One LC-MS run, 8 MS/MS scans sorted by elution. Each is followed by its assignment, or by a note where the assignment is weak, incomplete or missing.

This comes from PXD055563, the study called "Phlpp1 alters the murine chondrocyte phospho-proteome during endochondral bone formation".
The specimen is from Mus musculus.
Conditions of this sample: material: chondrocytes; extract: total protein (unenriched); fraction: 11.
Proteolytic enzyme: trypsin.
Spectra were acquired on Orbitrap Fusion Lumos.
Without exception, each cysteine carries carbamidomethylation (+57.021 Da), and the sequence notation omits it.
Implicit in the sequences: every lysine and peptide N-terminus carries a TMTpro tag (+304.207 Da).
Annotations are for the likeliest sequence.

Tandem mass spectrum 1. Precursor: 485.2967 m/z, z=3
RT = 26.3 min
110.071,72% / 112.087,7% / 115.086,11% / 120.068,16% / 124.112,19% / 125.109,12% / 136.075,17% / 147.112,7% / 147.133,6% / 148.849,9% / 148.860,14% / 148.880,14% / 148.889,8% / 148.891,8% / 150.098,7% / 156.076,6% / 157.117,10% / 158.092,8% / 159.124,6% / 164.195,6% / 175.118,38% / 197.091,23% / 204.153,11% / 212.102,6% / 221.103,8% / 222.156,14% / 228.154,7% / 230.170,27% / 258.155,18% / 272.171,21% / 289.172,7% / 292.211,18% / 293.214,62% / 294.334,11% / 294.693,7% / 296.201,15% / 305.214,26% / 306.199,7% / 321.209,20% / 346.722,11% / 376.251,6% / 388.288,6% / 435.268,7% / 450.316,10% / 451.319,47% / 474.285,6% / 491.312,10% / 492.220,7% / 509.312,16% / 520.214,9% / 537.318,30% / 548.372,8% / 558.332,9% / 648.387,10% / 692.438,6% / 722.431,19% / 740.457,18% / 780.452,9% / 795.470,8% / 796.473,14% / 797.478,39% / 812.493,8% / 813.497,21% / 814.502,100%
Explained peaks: none made
Likeliest peptide: unassigned
Precursor neutral mass: 1452.868 Da

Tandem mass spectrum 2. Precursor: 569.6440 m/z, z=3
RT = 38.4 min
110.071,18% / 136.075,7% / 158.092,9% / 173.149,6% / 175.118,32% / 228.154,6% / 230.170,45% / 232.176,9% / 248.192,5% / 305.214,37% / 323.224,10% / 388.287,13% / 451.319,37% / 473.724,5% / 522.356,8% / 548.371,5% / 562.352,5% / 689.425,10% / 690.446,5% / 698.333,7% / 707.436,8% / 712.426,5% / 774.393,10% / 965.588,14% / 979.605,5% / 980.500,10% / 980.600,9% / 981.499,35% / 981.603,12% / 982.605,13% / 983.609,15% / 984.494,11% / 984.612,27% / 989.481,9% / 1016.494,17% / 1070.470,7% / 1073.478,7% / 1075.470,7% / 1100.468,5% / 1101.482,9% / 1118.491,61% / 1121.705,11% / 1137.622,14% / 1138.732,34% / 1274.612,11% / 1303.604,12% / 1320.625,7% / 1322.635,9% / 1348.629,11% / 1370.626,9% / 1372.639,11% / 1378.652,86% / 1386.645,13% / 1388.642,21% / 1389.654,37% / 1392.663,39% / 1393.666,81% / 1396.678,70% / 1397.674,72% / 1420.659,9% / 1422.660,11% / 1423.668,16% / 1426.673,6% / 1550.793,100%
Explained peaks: none made
Likeliest peptide: unassigned
Precursor neutral mass: 1705.910 Da

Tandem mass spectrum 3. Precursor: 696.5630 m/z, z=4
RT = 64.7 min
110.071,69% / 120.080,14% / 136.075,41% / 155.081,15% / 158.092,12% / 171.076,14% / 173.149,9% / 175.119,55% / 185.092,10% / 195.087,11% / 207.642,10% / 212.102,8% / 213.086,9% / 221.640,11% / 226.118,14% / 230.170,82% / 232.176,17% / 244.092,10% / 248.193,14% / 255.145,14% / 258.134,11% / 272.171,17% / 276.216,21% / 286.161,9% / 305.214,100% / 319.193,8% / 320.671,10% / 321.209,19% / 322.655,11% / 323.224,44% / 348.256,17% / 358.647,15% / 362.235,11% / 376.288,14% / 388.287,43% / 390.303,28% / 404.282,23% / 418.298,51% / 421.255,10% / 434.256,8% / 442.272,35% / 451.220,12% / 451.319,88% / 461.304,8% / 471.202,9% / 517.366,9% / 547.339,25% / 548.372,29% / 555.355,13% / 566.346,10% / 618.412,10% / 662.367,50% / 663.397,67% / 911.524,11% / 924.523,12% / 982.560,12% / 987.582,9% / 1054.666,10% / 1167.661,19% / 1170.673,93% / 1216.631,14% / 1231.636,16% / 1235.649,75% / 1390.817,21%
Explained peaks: none made
Likeliest peptide: no confident match
Precursor neutral mass: 2782.223 Da

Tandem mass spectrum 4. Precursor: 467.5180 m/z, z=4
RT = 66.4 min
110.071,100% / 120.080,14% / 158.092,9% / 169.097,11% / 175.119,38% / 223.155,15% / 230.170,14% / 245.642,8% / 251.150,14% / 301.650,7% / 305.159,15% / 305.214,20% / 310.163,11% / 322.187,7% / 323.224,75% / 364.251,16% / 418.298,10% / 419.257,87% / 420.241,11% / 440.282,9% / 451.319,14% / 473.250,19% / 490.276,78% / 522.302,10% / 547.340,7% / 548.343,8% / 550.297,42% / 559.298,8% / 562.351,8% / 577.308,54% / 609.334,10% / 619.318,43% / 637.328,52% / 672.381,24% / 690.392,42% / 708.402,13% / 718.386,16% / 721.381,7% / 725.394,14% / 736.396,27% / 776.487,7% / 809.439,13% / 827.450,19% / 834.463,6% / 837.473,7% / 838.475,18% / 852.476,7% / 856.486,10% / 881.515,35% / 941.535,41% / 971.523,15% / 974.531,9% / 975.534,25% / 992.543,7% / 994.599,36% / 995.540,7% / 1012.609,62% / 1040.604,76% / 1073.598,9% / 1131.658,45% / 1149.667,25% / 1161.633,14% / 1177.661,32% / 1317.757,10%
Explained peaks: none made
Likeliest peptide: none found
Precursor neutral mass: 1866.043 Da

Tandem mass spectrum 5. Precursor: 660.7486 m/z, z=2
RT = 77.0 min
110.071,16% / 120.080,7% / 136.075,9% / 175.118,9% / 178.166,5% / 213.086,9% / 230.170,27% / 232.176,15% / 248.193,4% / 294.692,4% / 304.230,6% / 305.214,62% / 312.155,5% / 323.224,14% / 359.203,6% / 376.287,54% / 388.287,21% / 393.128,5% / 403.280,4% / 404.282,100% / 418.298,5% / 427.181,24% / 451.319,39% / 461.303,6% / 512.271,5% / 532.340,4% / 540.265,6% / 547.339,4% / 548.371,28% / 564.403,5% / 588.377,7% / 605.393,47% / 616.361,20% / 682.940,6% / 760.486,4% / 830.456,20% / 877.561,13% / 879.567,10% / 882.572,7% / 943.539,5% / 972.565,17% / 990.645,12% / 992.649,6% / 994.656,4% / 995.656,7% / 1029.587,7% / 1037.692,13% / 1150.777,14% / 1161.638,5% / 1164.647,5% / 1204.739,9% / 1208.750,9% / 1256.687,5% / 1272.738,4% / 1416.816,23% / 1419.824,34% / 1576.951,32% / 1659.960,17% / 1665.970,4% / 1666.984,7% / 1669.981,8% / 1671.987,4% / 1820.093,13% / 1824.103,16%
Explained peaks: none made
Likeliest peptide: none found
Precursor neutral mass: 1319.483 Da
A peptide near this m/z would explain some peaks: VPDVDIKGPK (3+, m/z 660.75): y1 451.319, y2 548.371, y3 605.393, b3 616.361, b5 830.456, b6 943.539, y4 1037.692, y5 1150.777, y9 1576.951

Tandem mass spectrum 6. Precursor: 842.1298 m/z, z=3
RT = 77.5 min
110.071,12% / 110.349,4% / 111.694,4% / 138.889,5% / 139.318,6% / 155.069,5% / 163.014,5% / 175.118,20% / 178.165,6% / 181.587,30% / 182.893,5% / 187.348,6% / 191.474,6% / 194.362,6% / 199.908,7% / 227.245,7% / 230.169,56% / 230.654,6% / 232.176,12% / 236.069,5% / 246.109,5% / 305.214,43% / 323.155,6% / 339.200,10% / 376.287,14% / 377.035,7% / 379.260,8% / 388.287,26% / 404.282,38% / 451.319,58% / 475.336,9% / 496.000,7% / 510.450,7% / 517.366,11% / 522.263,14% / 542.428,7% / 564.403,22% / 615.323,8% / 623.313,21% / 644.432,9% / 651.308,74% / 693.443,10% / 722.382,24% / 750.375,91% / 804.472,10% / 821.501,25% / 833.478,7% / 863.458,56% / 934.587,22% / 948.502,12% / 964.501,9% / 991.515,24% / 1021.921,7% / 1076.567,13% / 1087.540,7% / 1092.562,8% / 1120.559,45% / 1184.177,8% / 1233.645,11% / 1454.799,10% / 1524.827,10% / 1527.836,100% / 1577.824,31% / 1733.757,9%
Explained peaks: none made
Likeliest peptide: unassigned
Precursor neutral mass: 2523.368 Da

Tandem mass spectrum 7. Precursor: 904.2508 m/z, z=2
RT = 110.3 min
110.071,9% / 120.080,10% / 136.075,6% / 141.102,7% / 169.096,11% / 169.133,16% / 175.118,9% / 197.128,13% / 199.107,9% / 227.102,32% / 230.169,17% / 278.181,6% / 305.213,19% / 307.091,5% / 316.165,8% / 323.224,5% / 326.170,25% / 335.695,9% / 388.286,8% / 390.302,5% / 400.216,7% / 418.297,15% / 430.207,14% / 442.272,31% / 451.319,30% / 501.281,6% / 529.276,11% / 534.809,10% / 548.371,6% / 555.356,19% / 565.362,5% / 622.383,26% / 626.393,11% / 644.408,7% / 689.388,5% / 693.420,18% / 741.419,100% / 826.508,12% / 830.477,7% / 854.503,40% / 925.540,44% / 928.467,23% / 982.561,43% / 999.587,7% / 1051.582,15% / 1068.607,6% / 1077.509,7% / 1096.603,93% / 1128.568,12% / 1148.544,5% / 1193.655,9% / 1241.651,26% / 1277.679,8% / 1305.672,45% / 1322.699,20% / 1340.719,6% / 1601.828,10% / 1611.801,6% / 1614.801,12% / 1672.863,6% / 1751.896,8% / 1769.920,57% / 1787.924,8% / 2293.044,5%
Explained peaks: none made
Likeliest peptide: unidentified
Precursor neutral mass: 1806.487 Da

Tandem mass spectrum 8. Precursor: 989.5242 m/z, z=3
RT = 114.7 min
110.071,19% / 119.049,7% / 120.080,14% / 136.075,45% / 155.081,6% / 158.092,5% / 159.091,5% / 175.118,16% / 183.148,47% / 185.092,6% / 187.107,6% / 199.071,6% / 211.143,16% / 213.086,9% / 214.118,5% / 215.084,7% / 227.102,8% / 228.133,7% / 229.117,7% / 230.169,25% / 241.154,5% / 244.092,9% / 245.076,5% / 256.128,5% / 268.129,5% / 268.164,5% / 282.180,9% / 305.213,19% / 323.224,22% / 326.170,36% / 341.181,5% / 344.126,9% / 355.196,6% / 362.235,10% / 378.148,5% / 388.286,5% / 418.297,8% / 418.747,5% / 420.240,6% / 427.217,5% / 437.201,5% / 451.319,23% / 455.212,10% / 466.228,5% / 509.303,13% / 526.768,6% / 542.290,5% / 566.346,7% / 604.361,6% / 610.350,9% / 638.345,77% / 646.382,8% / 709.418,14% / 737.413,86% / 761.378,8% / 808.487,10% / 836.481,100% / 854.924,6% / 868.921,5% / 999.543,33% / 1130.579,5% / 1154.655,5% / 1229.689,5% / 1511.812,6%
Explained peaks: none made
Likeliest peptide: unassigned
Precursor neutral mass: 2965.551 Da